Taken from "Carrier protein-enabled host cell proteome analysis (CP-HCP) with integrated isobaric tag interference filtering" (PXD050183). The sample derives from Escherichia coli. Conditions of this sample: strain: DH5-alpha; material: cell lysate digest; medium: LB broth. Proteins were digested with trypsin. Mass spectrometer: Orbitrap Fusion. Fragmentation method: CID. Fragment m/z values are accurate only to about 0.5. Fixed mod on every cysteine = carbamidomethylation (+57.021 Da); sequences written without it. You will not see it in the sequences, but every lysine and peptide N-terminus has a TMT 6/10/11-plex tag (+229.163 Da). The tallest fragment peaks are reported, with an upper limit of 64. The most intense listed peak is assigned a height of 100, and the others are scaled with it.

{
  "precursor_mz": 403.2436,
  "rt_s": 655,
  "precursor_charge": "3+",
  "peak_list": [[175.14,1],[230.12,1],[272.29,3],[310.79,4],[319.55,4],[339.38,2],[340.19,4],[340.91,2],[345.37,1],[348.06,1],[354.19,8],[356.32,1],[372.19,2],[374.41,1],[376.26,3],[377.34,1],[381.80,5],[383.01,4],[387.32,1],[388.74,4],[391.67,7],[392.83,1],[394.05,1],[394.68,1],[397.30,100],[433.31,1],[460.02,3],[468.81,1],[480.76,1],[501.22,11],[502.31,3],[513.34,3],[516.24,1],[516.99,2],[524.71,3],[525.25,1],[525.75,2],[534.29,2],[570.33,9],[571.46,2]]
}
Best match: GLIGHTQPR
Est. probability: 0.95
Also possible: none found
Formula: C50[13C]4H91N16[15N]O14
Theoretical neutral mass: 1206.7036 Da
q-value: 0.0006
Neutral mass: 1206.709 Da
Explained peaks: 272.29 y2; 319.55 y5 2+; 354.19 b5 2+; 372.19 a2; 397.30 parent-H2O 3+; 501.22 y4; 502.31 y4 isotope; 513.34 b3; 570.33 b4; 571.46 b4 isotope